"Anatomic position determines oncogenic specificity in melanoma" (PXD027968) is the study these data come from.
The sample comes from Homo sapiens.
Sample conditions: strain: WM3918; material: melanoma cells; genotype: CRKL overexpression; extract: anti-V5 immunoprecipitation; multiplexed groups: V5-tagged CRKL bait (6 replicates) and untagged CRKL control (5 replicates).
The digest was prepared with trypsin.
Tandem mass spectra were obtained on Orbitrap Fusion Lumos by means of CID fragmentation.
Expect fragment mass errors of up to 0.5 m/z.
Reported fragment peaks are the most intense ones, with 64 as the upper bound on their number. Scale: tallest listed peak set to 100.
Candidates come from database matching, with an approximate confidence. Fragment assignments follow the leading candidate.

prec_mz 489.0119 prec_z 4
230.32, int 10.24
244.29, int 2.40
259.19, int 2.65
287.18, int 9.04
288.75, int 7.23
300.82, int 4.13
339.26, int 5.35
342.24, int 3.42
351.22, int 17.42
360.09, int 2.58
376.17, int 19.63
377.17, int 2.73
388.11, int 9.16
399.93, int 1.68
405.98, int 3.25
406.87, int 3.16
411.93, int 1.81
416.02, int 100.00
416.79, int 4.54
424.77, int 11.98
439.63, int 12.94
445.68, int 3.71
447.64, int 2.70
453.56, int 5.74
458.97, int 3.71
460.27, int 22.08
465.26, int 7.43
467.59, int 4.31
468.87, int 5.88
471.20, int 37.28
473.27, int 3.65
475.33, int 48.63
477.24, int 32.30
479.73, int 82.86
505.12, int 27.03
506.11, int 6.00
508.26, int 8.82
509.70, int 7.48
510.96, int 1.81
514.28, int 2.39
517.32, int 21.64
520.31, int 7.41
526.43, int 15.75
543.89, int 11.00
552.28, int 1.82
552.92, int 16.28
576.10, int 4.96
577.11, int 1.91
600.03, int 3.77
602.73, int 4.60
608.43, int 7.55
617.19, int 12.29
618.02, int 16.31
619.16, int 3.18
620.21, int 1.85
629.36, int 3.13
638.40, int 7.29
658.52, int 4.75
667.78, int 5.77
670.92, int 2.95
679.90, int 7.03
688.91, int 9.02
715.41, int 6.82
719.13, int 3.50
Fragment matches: y1 +K[+229.1629] = 376.17, y2 +E = 505.12, y3 +A = 576.10, y9^2 = 552.92, y10^2 +E = 617.19, b1 +[+229.1629]-G = 287.18, b2 +E = 416.02, b4 +TT = 618.02, b5 +T = 719.13, b6^2 +E = 424.77, b7^2 +A = 460.27, b12^2 = 688.91, y8-18^2 = 508.26, y9-18^2 = 543.89, a2 = 388.11, y8^2 or b3 = 517.32, y1+i = 377.17, y2+i = 506.11, y3+i = 577.11, b4+i = 619.16
Peptide candidates:
#1 [+229.1629]-GETTTEAVDAATAEK[+229.1629] with an M+1 precursor [99%]
Chemical formula: C76[13C]8H140N18[15N]2O32
Explained intensity: 43%
Backbone bonds with an ion: 9 of 14
Source protein: Immunoglobulin G-binding protein G (spg, P06654)
Location: 240-254
Organism: Streptococcus sp.
Neutral mass: 1952.018 Da (M+1 peak)
Order not fixed by the main ion series: V8-T12